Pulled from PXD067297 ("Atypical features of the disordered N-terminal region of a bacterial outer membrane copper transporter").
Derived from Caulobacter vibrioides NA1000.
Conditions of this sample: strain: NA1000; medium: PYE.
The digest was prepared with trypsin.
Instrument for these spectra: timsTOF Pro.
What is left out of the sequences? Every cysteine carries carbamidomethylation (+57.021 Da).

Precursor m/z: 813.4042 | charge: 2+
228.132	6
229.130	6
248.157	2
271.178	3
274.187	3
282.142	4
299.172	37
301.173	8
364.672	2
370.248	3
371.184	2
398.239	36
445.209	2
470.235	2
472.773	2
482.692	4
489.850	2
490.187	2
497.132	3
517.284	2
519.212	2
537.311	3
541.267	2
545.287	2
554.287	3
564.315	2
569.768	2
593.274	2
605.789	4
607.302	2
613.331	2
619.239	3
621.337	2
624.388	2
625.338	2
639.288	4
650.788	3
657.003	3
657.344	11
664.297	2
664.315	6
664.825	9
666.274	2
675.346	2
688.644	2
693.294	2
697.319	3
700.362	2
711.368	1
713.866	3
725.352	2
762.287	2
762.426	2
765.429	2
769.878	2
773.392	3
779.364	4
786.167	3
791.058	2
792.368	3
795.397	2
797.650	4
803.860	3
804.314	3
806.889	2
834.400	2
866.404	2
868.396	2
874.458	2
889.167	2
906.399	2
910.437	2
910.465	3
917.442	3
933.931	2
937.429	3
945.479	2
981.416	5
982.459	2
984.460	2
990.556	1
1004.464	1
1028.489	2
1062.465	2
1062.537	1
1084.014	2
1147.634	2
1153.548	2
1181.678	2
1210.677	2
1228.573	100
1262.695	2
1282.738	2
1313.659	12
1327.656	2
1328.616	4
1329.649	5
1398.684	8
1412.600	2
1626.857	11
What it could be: unknown
Precursor neutral mass: 1624.794 Da